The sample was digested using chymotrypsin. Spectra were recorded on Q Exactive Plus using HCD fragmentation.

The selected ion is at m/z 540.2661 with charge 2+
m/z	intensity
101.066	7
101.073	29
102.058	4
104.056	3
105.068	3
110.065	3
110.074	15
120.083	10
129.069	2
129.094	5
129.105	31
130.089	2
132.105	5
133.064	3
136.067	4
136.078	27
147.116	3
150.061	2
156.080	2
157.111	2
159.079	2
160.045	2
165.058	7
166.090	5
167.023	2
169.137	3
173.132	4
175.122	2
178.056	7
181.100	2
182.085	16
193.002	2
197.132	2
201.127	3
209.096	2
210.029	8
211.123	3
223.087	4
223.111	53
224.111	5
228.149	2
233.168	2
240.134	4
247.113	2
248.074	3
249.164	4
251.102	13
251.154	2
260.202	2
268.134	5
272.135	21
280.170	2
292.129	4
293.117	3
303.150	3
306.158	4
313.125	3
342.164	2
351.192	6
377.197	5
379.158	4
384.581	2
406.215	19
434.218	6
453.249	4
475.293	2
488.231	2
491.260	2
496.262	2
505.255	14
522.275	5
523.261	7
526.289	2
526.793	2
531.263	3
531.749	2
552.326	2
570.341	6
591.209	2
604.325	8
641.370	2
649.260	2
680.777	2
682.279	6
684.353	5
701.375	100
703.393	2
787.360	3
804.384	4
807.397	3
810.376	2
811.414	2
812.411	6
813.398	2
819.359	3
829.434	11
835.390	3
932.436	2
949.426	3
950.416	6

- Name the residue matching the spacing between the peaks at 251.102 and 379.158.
  That is a gap of 128.056, so it matches glutamine (Q) (residue mass 128.059).

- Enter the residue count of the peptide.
  Residues: 9.

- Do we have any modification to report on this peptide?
  No.

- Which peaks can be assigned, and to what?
  150.061: y1 +M
306.158: y2 +R
434.218: y3 +Q
505.255: y4 +A
604.325: y5 +V
701.375: y6 +P
351.192: y6++
829.434: y7 +Q
251.102: b2 +SY
379.158: b3 +Q
488.231: y4-NH3
684.353: y6-NH3
812.411: y7-NH3
223.111: a2
531.263: prec-H2O++
531.749: prec-NH3++
292.129: internal-YQ
552.326: internal-PVAQR
104.056: M immonium
136.078: Y immonium

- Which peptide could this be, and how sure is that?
  SYQPVAQRM, probability 0.99

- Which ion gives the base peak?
  m/z 701.375 is assigned as y6, that is, the last 6 residues (PVAQRM), charge 1+.

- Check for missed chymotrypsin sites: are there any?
  1 missed: after Y2.

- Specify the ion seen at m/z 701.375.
  That's y6 at m/z 701.375, in other words the last 6 residues (PVAQRM), charge 1+.